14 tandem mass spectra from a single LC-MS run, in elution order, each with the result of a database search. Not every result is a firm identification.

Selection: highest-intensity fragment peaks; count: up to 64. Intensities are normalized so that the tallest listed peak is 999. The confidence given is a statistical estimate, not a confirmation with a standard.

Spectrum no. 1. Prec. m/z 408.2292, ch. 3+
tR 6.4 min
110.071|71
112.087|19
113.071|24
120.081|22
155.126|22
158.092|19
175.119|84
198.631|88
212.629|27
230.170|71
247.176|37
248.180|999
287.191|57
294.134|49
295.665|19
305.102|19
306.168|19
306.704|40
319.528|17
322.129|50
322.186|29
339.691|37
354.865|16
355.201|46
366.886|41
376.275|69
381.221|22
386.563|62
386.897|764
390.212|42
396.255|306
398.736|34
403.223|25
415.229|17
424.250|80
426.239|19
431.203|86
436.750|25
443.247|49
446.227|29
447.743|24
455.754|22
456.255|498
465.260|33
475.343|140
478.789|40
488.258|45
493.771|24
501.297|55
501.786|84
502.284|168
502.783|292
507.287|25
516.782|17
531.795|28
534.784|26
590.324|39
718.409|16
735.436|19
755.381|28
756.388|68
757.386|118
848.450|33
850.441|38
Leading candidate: no reliable match
Precursor neutral mass: 1221.666 Da

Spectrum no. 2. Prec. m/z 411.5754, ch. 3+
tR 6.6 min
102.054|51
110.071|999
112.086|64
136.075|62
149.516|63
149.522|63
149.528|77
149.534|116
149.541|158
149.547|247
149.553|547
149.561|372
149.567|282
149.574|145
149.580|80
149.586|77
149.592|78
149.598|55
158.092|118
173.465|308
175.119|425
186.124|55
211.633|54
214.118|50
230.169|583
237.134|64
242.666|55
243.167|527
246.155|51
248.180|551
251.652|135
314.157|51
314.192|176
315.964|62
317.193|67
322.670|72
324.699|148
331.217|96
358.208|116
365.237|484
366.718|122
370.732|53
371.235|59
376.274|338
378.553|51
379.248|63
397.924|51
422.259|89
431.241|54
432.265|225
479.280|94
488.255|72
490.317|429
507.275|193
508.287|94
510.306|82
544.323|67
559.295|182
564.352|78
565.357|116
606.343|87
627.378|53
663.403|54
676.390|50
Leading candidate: no confident match
Precursor neutral mass: 1231.704 Da

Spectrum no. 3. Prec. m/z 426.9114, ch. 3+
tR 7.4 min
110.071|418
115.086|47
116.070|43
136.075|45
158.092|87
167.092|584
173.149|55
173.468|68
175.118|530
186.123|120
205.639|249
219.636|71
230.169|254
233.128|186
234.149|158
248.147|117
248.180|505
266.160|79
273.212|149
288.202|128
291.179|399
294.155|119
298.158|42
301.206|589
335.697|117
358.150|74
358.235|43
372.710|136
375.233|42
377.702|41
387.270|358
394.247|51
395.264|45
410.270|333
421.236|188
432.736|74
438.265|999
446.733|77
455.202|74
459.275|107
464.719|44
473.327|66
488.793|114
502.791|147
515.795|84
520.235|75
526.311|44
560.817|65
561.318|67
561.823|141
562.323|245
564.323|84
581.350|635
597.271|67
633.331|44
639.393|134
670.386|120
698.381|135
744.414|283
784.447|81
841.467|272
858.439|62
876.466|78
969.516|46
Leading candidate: unknown
Precursor neutral mass: 1277.712 Da

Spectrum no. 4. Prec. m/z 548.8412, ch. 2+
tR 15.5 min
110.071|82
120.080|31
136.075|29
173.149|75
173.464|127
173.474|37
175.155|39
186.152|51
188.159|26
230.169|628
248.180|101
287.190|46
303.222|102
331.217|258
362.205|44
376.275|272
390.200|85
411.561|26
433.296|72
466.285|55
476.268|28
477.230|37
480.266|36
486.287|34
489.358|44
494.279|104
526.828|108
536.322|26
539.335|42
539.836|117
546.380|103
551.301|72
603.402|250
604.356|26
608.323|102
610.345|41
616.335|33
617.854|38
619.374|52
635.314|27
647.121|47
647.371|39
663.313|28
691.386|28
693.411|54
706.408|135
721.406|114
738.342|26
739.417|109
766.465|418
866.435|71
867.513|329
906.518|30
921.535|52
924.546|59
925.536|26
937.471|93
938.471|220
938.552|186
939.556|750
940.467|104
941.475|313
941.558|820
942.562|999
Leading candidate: no peptide assigned
Precursor neutral mass: 1095.668 Da

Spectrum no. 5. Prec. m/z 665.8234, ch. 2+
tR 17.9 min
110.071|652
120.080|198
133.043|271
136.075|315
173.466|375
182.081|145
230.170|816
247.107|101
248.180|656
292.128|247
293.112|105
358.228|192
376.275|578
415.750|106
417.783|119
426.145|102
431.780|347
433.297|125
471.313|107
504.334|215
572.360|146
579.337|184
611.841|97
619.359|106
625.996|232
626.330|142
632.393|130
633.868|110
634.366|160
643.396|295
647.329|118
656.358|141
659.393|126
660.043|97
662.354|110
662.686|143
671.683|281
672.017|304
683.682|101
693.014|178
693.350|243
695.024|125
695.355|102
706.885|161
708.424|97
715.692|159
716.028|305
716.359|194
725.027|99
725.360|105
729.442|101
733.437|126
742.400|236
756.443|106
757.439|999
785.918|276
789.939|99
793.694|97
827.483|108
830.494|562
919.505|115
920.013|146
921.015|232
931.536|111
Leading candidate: not identified
Precursor neutral mass: 1329.632 Da

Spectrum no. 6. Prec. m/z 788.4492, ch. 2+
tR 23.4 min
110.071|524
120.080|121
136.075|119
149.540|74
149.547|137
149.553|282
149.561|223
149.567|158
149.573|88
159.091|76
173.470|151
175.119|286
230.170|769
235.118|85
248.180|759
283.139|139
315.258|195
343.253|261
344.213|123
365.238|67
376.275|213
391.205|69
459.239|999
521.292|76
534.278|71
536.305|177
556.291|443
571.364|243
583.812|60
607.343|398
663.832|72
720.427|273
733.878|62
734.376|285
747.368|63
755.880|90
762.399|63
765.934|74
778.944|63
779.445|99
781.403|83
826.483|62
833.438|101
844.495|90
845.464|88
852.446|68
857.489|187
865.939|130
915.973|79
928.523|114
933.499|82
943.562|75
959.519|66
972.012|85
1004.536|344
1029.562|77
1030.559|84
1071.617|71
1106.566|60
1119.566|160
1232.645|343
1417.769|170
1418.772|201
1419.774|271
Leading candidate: none found
Precursor neutral mass: 1574.884 Da

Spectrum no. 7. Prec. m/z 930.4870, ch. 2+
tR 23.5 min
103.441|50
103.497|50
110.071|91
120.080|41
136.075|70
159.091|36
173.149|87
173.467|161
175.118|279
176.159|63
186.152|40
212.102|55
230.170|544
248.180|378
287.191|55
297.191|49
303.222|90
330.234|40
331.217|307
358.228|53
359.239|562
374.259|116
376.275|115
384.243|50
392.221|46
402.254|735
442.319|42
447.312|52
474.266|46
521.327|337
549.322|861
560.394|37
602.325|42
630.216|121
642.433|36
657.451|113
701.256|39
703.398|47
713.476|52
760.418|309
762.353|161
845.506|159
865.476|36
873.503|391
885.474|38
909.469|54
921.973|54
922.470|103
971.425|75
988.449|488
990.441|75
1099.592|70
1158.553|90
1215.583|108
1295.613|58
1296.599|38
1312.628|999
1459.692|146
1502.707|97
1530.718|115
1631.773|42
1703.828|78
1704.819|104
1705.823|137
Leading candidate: unassigned
Precursor neutral mass: 1858.959 Da

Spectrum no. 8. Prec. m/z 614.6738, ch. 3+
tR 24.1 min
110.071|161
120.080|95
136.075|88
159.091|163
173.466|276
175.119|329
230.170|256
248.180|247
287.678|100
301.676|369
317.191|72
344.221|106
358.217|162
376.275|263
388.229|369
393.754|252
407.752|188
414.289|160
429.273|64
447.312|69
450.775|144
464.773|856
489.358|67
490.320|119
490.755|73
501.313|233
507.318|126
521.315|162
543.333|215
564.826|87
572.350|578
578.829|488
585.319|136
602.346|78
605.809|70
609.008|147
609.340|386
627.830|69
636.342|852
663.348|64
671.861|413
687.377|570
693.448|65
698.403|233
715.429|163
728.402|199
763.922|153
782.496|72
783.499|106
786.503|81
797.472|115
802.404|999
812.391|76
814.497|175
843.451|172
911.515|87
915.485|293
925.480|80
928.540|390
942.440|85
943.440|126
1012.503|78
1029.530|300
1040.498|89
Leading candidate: unknown
Precursor neutral mass: 1841.000 Da

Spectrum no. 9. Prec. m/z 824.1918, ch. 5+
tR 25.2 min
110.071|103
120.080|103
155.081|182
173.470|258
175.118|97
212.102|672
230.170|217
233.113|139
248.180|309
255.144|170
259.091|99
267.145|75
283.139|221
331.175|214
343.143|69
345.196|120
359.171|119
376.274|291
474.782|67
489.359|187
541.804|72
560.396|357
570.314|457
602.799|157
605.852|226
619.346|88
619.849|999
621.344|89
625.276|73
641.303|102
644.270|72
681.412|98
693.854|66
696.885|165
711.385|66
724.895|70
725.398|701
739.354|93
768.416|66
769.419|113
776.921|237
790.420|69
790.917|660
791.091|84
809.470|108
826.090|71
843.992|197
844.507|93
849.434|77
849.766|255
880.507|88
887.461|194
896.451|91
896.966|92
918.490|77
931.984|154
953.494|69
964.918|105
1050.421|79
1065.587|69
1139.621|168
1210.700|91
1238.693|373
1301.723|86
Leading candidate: unknown
Precursor neutral mass: 4115.923 Da

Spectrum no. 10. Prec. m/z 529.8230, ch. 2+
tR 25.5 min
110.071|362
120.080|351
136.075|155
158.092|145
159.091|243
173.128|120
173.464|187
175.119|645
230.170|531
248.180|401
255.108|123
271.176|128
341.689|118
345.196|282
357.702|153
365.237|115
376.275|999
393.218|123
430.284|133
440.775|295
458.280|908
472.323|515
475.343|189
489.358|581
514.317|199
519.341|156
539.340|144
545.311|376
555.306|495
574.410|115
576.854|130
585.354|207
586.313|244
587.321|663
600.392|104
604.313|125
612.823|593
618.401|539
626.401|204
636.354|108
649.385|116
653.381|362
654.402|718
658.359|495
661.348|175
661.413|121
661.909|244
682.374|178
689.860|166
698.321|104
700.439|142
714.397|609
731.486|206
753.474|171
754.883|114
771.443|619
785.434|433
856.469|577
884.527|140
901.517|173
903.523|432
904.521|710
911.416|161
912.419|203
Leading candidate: [+229.1629]-ELDALLR (confidence 0.55)
Precursor neutral mass: 1057.631 Da
Fragment assignments: 158.092 y1-NH3 | 175.119 y1 | 230.170 tag ion | 271.176 y2-NH3 | 472.323 y4 | 587.321 b3 | 658.359 b4 | 700.439 y6 | 771.443 b5 | 884.527 b6

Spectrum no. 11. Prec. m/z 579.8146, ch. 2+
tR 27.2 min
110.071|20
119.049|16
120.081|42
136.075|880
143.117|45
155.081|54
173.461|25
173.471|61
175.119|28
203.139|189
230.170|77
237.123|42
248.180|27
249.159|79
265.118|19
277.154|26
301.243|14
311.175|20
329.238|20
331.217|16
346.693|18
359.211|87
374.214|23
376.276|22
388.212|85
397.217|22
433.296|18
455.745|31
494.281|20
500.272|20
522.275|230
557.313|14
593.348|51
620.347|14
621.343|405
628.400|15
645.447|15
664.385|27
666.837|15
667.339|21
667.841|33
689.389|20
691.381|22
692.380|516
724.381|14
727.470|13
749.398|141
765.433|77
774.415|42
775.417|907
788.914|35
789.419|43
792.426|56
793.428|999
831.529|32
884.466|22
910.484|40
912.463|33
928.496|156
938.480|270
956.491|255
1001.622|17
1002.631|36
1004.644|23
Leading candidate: [+229.1629]-EYVATYLA (confidence 0.85)
Elemental formula: C52[13C]4H84N9[15N]O16
Share of listed intensity explained: 80%
Species: Chaetomium thermophilum
Precursor neutral mass: 1157.615 Da
Fragment assignments: 136.075 Y immonium | 203.139 y2 | 230.170 tag ion | 237.123 internal TY-CO | 249.159 internal YL-CO | 265.118 internal TY | 277.154 internal YL | 331.217 a1 | 359.211 b1 | 494.281 a2 | 522.275 b2 | 593.348 a3 | 621.343 b3 | 664.385 a4 | 692.380 b4 | 765.433 a5 | 775.417 b5-H2O | 793.428 b5 | 928.496 a6 | 938.480 b6-H2O | 956.491 b6

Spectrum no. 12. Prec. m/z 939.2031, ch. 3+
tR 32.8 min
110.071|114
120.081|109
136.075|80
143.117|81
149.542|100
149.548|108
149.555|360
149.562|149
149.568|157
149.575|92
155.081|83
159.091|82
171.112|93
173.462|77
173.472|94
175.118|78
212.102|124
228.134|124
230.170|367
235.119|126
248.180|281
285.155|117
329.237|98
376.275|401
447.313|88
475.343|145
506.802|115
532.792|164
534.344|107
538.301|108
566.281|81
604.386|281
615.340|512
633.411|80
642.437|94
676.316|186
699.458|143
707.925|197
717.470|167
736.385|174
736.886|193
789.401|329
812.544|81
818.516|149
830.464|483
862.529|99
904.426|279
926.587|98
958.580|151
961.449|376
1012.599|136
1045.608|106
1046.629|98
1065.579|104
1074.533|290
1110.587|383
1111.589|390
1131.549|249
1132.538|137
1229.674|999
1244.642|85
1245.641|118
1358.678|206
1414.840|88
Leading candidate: [+229.1629]-VLC[+57.0215]LDPHVPNLLAVSPGVDLTK[+229.1629] (confidence 0.40); alternatively [+229.1629]-GVLGRHYSLVK[+229.1629]YFGWM[+15.9949]AK[+229.1629] (confidence 0.05)
Precursor neutral mass: 2814.587 Da
Fragment assignments for the leading candidate: 110.071 H immonium | 230.170 tag ion | 329.237 b1 | 376.275 y1 | 532.792 b7++ | 830.464 b5 | 958.580 y7 | 1045.608 y8

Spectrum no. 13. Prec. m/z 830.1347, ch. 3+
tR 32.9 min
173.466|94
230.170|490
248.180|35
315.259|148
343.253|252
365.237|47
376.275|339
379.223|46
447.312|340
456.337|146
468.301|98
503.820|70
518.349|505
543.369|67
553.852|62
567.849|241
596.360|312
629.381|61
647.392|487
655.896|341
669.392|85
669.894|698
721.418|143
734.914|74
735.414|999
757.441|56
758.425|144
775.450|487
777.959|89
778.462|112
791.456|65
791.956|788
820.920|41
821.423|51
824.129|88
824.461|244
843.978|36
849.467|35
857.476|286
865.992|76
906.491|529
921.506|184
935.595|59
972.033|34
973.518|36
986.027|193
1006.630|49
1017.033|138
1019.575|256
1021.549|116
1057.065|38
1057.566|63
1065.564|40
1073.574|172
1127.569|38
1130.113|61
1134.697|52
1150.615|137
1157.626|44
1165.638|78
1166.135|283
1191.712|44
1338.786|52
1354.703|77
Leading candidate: no confident match
Precursor neutral mass: 2487.382 Da

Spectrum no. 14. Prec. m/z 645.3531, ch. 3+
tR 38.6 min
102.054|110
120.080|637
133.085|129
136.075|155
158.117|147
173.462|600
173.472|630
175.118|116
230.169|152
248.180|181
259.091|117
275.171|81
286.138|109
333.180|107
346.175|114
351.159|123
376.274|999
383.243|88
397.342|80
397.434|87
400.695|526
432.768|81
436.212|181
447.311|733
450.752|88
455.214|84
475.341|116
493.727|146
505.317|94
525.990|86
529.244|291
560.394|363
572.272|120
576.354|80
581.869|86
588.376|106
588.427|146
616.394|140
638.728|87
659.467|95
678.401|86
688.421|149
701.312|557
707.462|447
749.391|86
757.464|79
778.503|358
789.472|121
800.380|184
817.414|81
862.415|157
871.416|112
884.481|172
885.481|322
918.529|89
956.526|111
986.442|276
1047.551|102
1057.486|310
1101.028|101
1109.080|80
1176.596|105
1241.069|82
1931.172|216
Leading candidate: not identified
Precursor neutral mass: 1933.037 Da

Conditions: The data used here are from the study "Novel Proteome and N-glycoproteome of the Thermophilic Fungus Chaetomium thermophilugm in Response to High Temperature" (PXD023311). Sample species: Thermochaetoides thermophila. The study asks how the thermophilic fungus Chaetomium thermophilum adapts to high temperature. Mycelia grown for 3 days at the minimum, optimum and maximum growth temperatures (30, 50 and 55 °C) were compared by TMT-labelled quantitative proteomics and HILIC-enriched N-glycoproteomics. Sample conditions: strain: CGMCC 3.17990; material: mycelium; medium: CCM medium; time: 3 days growth; temperature: 30, 50 and 55 °C mixed in one TMT set; fraction: 18. The digest was prepared with trypsin. How were the spectra acquired? On Q Exactive Plus, using HCD.